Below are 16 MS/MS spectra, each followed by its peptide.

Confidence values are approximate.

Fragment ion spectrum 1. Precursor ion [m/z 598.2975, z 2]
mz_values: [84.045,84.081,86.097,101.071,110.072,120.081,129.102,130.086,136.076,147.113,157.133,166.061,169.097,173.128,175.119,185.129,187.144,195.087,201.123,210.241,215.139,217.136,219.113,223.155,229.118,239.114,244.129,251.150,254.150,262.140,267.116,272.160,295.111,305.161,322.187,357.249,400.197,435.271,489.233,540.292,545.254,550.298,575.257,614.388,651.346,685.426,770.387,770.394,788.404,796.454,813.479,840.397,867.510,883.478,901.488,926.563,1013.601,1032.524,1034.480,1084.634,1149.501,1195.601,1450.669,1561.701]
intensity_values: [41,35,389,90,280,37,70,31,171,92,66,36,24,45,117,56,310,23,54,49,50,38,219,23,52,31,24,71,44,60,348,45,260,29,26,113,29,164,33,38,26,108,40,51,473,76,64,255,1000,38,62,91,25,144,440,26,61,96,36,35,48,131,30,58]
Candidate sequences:
#1 YMIHTDLFR (confident)
Modified residues: none | Calculated monoisotopic mass: 1194.5856 Da | Residues whose order the peaks leave open: none
Assigned peaks: Imm-L/I 86.097 | Imm-H 110.072 | Imm-F 120.081 | Imm-Y 136.076 | y1 175.119 | int(DL-CO) 201.123 | int(IH-CO) 223.155 | int(DL) 229.118 | int(HT) 239.114 | int(IH) 251.150 | a2 267.116 | b2 295.111 | y2-NH3 305.161 | y2 322.187 | y3 435.271 | b4 545.254 | y4 550.298 | y5 651.346 | y6-H2O 770.394 | y6 788.404 | y7-H2O 883.478 | y7 901.488 | y8 1032.524

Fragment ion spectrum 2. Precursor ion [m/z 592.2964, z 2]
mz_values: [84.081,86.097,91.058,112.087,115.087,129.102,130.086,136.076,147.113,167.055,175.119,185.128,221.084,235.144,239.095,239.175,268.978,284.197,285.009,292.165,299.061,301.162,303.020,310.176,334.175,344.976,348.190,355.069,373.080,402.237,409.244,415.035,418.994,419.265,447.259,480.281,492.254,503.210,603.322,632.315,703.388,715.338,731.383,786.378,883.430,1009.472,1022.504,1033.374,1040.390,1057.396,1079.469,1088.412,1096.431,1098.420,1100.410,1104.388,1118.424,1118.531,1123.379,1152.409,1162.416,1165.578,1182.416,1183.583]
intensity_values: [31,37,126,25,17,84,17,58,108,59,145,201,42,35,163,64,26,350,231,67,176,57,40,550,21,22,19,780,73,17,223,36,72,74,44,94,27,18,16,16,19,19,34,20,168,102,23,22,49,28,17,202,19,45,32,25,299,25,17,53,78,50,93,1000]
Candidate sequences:
#1 GSRPAYVYDR (probable)
Modified residues: none | Calculated monoisotopic mass: 1182.5782 Da | Residues whose order the peaks leave open: G1-R3, Y8-D9
Assigned peaks: Imm-R-NH3 112.087 | Imm-Y 136.076 | y1 175.119 | b3 301.162 | b6 632.315 | a7 703.388 | y5 715.338 | b7 731.383 | y6 786.378 | y7 883.430 | b9 1009.472 | y8-NH3 1022.504 | parent 1183.583

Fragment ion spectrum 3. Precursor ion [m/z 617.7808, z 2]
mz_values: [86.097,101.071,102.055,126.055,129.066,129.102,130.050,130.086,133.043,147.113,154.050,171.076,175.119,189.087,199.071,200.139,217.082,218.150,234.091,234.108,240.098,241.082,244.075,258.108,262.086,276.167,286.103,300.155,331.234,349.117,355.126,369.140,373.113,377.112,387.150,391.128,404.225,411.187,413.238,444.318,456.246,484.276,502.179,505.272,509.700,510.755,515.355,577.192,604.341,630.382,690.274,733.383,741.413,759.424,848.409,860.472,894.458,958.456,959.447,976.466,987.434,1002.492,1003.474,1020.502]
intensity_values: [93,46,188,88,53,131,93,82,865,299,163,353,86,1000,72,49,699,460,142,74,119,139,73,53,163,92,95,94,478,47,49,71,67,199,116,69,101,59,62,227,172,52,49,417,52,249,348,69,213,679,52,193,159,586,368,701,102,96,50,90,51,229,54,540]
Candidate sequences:
#1 (+42.01)-SEQDEVTQTR (confident)
Modified residues: acetylation on the N-terminus | Calculated monoisotopic mass: 1233.5473 Da | Residues whose order the peaks leave open: none
Assigned peaks: Imm-Q 101.071 | a1 102.055 | b1 130.050 | y1 175.119 | b2-H2O 241.082 | y2 276.167 | b3-H2O 369.140 | b3 387.150 | y3 404.225 | b4 502.179 | y4 505.272 | y5 604.341 | y6 733.383 | y7 848.409 | y8-H2O 958.456 | y8-NH3 959.447 | y8 976.466

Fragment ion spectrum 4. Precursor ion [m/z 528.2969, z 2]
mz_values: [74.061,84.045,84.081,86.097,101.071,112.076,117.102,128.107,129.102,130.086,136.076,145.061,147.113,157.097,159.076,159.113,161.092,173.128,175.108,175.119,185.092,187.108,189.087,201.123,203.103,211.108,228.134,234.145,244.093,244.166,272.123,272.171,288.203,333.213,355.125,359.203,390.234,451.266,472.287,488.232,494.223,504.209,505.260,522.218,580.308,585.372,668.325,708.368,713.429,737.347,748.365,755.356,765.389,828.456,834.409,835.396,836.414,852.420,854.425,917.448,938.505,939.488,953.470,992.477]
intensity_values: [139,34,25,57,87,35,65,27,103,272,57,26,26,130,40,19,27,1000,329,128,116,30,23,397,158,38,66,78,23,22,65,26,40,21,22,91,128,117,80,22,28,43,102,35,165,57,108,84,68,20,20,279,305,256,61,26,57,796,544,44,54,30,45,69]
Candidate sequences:
#1 VQDQLISPR (probable)
Modified residues: none | Calculated monoisotopic mass: 1054.5771 Da | Residues whose order the peaks leave open: V1-Q2
Assigned peaks: Imm-Q-NH3 84.045 | Imm-L/I 86.097 | Imm-Q 101.071 | y1 175.119 | b2-NH3 211.108 | b2 228.134 | y2 272.171 | y3 359.203 | y4 472.287 | y5 585.372 | y6 713.429 | y7 828.456 | y8-H2O 938.505 | y8-NH3 939.488

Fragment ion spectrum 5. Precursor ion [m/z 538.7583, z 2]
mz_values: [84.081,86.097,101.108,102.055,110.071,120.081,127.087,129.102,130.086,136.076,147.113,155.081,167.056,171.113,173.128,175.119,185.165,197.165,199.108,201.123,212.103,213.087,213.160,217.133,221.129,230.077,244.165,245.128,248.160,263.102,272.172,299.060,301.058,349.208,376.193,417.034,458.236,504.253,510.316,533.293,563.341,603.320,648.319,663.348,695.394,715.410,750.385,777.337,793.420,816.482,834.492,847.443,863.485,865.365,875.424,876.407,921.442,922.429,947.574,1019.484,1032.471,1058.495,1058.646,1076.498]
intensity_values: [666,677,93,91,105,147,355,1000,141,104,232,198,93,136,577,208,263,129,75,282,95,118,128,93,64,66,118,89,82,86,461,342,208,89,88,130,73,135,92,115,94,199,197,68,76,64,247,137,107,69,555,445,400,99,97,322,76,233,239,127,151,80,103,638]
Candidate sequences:
#1 NDPFVQGSGR (probable)
Modified residues: none | Calculated monoisotopic mass: 1075.5047 Da | Residues whose order the peaks leave open: N1-D2, G7-G9
Assigned peaks: Imm-F 120.081 | y1 175.119 | b2 230.077 | y4 376.193 | y5 504.253 | y6 603.320 | y7 750.385 | y8 847.443

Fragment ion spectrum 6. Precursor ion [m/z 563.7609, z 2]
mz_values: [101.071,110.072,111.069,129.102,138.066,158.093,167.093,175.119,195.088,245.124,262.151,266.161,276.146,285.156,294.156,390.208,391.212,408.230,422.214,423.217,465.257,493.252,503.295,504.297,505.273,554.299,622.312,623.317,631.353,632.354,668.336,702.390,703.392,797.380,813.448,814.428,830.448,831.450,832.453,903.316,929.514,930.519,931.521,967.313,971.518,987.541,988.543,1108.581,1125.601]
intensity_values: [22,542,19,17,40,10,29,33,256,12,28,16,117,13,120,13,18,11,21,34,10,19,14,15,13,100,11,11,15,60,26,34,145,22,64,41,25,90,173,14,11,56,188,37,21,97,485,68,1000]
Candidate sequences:
#1 SGGQEYAATSR (probable)
Modified residues: none | Calculated monoisotopic mass: 1125.5051 Da | Residues whose order the peaks leave open: S1-Q4, A7-T9
Assigned peaks: Imm-Q 101.071 | y1-NH3 158.093 | y1 175.119 | y2-NH3 245.124 | y2 262.151 | y5 505.273 | y6 668.336 | y7 797.380

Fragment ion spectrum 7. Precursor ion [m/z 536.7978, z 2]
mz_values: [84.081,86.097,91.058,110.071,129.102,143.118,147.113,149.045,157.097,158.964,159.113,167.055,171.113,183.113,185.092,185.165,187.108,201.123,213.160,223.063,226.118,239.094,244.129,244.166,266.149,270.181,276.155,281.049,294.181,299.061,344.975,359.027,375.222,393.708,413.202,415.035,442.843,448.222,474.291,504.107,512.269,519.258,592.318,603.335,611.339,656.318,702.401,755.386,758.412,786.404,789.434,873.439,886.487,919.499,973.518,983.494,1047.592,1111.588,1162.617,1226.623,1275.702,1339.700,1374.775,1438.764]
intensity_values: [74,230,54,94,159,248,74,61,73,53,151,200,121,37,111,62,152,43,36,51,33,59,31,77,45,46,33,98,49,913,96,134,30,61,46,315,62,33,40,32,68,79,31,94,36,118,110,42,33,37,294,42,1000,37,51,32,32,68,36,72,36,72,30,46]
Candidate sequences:
#1 VSPSVEVVEK (confident)
Modified residues: none | Calculated monoisotopic mass: 1071.5812 Da | Residues whose order the peaks leave open: none
Assigned peaks: Imm-K-NH3 84.081 | y1-H2O 129.102 | y1 147.113 | a2 159.113 | b2 187.108 | b3-H2O 266.149 | y2 276.155 | y3 375.222 | int(PSVE) 413.202 | y4 474.291 | int(PSVEV) 512.269 | y5 603.335 | int(PSVEVV) 611.339 | y6 702.401 | y7 789.434 | y8 886.487 | y9 973.518

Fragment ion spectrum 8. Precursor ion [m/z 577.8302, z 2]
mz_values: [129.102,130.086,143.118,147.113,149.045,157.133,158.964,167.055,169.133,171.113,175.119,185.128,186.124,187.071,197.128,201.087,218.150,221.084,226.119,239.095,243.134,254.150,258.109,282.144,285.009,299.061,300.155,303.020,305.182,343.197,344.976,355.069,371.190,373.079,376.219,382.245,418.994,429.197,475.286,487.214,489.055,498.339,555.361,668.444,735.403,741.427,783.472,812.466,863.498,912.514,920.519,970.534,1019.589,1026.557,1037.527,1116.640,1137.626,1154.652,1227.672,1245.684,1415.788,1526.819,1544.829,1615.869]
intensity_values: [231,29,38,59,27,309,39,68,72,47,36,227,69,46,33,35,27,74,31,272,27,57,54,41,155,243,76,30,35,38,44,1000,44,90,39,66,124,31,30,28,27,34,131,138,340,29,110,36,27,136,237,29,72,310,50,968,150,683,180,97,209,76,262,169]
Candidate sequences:
#1 KNEDLGPLLR (probable)
Modified residues: none | Calculated monoisotopic mass: 1153.6455 Da | Residues whose order the peaks leave open: P7-L9
Assigned peaks: y1 175.119 | b2-NH3 226.119 | b4 487.214 | y4 498.339 | y5 555.361 | y6 668.444 | y7 783.472 | y8 912.514 | y9 1026.557 | parent 1154.652

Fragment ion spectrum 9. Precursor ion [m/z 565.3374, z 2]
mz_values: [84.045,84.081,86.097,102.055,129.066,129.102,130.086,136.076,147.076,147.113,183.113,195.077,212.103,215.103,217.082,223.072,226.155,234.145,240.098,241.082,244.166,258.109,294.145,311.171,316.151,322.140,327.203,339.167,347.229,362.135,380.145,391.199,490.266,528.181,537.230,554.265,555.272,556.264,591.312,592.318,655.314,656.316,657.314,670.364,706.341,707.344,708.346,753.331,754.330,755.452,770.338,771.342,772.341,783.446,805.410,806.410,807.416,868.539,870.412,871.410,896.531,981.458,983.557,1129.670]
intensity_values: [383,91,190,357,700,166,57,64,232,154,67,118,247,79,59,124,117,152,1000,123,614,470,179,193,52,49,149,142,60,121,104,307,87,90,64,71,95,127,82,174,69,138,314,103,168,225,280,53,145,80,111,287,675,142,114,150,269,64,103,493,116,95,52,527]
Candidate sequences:
#1 RQVAQSILSK (probable)
Modified residues: none | Calculated monoisotopic mass: 1128.6615 Da | Residues whose order the peaks leave open: R1-S6
Assigned peaks: Imm-Q-NH3 84.045 | Imm-K-NH3 84.081 | Imm-L/I 86.097 | y1-H2O 129.102 | y1-NH3 130.086 | y1 147.113 | y2 234.145 | y3 347.229 | b6 670.364 | a7 755.452 | b7 783.446 | a8 868.539 | b8 896.531 | b9 983.557 | parent 1129.670

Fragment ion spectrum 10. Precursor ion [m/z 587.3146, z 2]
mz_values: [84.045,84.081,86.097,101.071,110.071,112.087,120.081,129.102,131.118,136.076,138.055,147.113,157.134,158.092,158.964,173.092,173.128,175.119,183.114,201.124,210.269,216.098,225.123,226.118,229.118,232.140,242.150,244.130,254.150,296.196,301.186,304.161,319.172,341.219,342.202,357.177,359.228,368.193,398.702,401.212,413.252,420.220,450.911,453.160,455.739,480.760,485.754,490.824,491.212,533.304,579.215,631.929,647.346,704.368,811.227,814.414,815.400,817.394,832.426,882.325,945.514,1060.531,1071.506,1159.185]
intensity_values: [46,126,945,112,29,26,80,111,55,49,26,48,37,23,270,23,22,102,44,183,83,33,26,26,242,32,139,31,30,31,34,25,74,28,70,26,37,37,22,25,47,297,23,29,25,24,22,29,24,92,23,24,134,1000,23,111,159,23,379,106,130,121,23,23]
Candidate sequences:
#1 LDLQGNITSGR (confident)
Modified residues: none | Calculated monoisotopic mass: 1172.6149 Da | Residues whose order the peaks leave open: none
Assigned peaks: Imm-Q-NH3 84.045 | Imm-L/I 86.097 | Imm-Q 101.071 | Imm-R-NH3 112.087 | y1-NH3 158.092 | y1 175.119 | a2 201.124 | b2 229.118 | y2 232.140 | int(LQ) 242.150 | y3 319.172 | b3 342.202 | int(DLQ) 357.177 | y4 420.220 | y5 533.304 | y6 647.346 | y7 704.368 | y8-H2O 814.414 | y8-NH3 815.400 | y8 832.426 | y9 945.514 | y10 1060.531

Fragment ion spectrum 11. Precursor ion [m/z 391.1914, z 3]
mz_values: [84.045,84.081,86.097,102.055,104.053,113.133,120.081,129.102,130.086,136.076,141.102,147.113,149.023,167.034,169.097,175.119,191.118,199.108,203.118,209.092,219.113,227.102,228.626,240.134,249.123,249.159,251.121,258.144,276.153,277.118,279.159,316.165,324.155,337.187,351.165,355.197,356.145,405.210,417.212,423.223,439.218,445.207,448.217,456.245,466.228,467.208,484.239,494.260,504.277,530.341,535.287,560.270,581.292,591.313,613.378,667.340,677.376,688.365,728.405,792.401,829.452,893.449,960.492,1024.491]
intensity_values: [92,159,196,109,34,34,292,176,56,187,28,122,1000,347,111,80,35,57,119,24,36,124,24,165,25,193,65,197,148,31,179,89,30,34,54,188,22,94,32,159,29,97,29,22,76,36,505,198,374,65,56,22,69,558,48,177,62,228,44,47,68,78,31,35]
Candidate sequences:
#1 FMTDM(+15.99)GGLRK (probable)
Modified residues: oxidation on M5 | Calculated monoisotopic mass: 1170.5526 Da | Residues whose order the peaks leave open: G6-R9
Assigned peaks: Imm-K-NH3 84.081 | Imm-L/I 86.097 | Imm-M 104.053 | Imm-F 120.081 | y1-H2O 129.102 | y1-NH3 130.086 | y1 147.113 | a2 251.121 | y5 530.341 | y6-CH4SO 613.378 | y6 677.376 | y7-CH4SO 728.405 | y7 792.401 | y8-CH4SO 829.452 | y8 893.449 | y9-CH4SO 960.492 | y9 1024.491

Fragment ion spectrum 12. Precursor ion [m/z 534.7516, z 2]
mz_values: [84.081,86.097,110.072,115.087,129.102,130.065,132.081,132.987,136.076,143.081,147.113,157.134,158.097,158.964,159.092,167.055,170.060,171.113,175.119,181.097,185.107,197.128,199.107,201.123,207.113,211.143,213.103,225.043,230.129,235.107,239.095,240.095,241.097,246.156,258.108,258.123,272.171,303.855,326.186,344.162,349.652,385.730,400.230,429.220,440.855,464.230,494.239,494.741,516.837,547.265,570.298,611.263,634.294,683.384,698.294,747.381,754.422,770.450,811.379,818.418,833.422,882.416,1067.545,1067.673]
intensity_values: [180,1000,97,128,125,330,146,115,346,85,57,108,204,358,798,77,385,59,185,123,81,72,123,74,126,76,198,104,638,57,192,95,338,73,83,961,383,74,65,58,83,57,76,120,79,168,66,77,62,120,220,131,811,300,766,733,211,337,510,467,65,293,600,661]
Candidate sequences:
#1 WAISM(+15.99)AM(+15.99)AR (confident)
Modified residues: oxidation on M5 and oxidation on M7 | Calculated monoisotopic mass: 1067.4892 Da | Residues whose order the peaks leave open: A6-M7
Assigned peaks: Imm-L/I 86.097 | Imm-W 159.092 | y1 175.119 | a2 230.129 | y2 246.156 | b2 258.123 | y6²⁺ 349.652 | y4-CH4SO 400.230 | y4 464.230 | y5-CH4SO 547.265 | y5 611.263 | y6-CH4SO 634.294 | y6 698.294 | y7-CH4SO 747.381 | y7 811.379 | y8-CH4SO 818.418 | y8 882.416

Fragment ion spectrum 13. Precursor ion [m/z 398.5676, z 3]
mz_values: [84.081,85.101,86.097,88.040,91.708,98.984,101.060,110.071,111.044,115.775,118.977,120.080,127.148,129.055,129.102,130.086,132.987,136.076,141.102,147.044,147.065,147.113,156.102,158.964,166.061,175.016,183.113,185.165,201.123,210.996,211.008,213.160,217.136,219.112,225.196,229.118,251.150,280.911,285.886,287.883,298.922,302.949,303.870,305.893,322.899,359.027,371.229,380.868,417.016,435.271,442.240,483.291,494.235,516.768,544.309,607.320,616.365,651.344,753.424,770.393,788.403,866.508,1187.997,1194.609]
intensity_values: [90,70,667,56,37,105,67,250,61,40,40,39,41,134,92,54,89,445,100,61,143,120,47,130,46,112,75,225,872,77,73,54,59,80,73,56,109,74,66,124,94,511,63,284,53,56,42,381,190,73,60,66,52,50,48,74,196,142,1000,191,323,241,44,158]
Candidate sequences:
#1 DIVIHDLQIK (confident)
Modified residues: none | Calculated monoisotopic mass: 1192.6816 Da | Residues whose order the peaks leave open: D1-I2, D6-I9
Assigned peaks: Imm-K-NH3 84.081 | Imm-L/I 86.097 | a1 88.040 | Imm-H 110.071 | y1-H2O 129.102 | y1-NH3 130.086 | y1 147.113 | a2 201.123 | b2 229.118 | y3-NH3 371.229 | y8²⁺ 483.291 | int(HDLQ) 494.235 | y5 616.365 | y6 753.424 | y7 866.508

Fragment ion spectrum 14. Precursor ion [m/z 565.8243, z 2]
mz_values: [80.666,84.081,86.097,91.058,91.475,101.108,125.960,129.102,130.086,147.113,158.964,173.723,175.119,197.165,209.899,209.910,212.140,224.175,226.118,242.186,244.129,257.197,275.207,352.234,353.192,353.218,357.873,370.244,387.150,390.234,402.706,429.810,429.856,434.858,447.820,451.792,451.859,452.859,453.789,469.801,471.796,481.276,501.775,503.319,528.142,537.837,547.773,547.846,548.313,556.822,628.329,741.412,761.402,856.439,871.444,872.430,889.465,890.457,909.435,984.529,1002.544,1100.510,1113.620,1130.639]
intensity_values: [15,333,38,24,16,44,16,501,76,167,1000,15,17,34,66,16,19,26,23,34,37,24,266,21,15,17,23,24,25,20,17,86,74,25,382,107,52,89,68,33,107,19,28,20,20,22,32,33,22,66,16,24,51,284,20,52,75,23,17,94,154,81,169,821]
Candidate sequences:
#1 KLQEEIDKK (confident)
Modified residues: none | Calculated monoisotopic mass: 1129.6343 Da | Residues whose order the peaks leave open: none
Assigned peaks: Imm-K-NH3 84.081 | Imm-L/I 86.097 | a1 101.108 | y1-H2O 129.102 | y1-NH3 130.086 | y1 147.113 | b2-H2O 224.175 | b2 242.186 | y2-H2O 257.197 | y2 275.207 | b3-H2O 352.234 | b3-NH3 353.218 | b3 370.244 | int(QEE) 387.150 | y3 390.234 | b4-H2O 481.276 | y8²⁺ 501.775 | y4 503.319 | parent-H2O²⁺ 556.822 | b5 628.329 | b6 741.412 | y6 761.402 | b7 856.439 | y7-H2O 871.444 | y7-NH3 872.430 | y7 889.465 | b8 984.529 | y8 1002.544 | parent 1130.639

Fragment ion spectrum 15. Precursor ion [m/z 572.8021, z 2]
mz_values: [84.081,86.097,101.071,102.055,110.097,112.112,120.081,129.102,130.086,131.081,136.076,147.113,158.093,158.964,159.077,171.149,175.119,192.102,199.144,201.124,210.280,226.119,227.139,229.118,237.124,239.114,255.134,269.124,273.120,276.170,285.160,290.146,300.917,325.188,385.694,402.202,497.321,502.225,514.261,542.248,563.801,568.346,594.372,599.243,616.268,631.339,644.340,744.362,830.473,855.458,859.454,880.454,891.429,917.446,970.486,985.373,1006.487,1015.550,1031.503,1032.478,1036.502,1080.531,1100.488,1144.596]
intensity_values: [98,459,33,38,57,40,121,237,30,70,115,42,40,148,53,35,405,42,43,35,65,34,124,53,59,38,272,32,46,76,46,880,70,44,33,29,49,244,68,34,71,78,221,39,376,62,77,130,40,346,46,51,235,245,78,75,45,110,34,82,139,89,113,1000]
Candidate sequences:
#1 ERLDLIDDR (confident)
Modified residues: none | Calculated monoisotopic mass: 1143.5884 Da | Residues whose order the peaks leave open: L3-D4, L5-D7
Assigned peaks: Imm-L/I 86.097 | a1 102.055 | y1-NH3 158.093 | y1 175.119 | b2-NH3 269.124 | y2-NH3 273.120 | y2 290.146 | b4 514.261 | parent-H2O²⁺ 563.801 | y5 631.339 | b7 855.458 | y7 859.454 | b8 970.486 | y8 1015.550 | parent 1144.596

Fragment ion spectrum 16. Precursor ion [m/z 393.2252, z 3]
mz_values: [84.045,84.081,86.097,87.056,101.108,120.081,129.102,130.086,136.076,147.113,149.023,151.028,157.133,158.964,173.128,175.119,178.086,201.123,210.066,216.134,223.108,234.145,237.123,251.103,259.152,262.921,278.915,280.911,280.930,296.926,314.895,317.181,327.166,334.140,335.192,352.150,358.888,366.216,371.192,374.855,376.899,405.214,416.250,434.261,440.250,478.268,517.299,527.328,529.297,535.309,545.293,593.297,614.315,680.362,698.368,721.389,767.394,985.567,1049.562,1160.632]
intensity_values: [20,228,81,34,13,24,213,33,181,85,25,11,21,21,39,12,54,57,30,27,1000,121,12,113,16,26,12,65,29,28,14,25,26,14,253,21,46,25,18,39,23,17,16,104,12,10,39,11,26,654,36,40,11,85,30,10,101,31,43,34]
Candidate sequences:
#1 KGTGIKDLM(+15.99)AK (probable)
Modified residues: oxidation on M9 | Calculated monoisotopic mass: 1176.6536 Da | Residues whose order the peaks leave open: G2-I5, L8-A10
Assigned peaks: Imm-K-NH3 84.081 | Imm-L/I 86.097 | a1 101.108 | y1-H2O 129.102 | y1-NH3 130.086 | y1 147.113 | y2-NH3 201.123 | b4-NH3 327.166 | b5-NH3 440.250 | y4 478.268 | y5-CH4SO 529.297 | y5 593.297 | y6 721.389 | y10-CH4SO 985.567 | y10 1049.562

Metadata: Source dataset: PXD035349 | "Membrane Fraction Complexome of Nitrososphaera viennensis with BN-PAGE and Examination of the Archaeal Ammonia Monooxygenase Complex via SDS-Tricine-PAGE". Material from Nitrososphaera viennensis EN76 was analysed. The study characterises the membrane protein complexes of the ammonia-oxidizing archaeon Nitrososphaera viennensis to determine the subunit composition of the ammonia monooxygenase (AMO) complex. Membrane proteins from bioreactor-grown cells were separated by blue native PAGE, and gel bands were analysed by proteomics. The main AMO band was further resolved by SDS-Tricine-PAGE, and an AmoC band was digested with trypsin, chymotrypsin or GluC to distinguish AmoC homologs. Membrane fractions were isolated by ultracentrifugation, solubilised with DDM and separated by 3-12% BN-PAGE or 15% SDS-Tricine-PAGE. Gel bands were reduced, alkylated and digested with trypsin, chymotrypsin or GluC, then desalted on C18 StageTips. Analysis by nanoLC-MS/MS on a Q Exactive HF-X with HCD. Proteins were cut into peptides with trypsin. The software merged each recognised isotope cluster into one peak at charge 1.